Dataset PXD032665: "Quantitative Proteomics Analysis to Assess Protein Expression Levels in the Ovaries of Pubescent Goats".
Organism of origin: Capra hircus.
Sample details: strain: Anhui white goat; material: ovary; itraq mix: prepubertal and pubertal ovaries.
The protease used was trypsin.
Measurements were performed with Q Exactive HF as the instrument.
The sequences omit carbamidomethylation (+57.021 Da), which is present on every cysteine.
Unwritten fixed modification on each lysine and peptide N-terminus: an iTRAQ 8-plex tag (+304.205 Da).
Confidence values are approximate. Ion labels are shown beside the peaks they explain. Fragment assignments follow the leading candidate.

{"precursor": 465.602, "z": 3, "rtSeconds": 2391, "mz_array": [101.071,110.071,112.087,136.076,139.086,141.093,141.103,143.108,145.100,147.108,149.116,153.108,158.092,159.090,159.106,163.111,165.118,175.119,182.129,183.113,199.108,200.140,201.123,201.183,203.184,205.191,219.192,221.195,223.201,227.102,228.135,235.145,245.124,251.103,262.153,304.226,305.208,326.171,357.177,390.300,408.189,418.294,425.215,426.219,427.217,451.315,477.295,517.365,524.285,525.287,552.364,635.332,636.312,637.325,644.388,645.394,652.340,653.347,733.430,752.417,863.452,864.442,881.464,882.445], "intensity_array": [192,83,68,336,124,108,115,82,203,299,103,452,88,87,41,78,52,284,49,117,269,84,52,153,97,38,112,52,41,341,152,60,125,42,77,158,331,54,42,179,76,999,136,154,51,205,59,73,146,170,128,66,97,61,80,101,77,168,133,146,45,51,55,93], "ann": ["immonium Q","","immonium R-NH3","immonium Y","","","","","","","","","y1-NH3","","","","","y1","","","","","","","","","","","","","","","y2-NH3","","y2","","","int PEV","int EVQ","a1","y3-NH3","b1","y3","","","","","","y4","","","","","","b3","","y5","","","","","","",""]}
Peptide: IPEVQVYSR (confidence 99%)
Mods: only the fixed ones | Chemical formula: C56[13C]7H103N16[15N]O18 | Intensity explained: 34% | Backbone bonds with an ion: 7 of 8 | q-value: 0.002 | Order not shown by the fragments: P2-E3